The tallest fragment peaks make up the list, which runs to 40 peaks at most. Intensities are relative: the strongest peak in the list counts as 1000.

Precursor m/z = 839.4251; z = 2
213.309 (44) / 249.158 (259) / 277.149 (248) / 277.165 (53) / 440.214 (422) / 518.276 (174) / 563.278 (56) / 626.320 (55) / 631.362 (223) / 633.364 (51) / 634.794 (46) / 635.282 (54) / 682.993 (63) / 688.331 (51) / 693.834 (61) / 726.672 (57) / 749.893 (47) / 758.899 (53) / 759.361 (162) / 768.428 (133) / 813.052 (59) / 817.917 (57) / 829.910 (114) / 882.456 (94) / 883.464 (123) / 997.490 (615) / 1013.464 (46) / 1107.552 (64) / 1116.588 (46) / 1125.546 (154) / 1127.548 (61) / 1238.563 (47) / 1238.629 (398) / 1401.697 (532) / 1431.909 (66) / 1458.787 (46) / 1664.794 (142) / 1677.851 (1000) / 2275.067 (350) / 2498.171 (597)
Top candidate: YLYLQDNHIEEIK
Match confidence: 0.99
Molecular formula: C77H116N18O24; Theoretical neutral mass: 1676.8410 Da; Precursor error: -3.2 ppm; Cleavages seen: 8 of 12; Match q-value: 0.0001; Observed mass: 1676.836 Da; Residues the ladder does not order: Y1-L2, E10-K13
Assignments:
249.158	a2
277.149	b2
440.214	b3
518.276	y4
563.278	y9²⁺
631.362	y5
768.428	y6
882.456	y7
997.490	y8
1107.552	y9-H2O
1125.546	y9
1238.629	y10
1401.697	y11

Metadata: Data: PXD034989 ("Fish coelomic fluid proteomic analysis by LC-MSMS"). Digestion enzyme: trypsin. Acquisition was done on timsTOF Pro.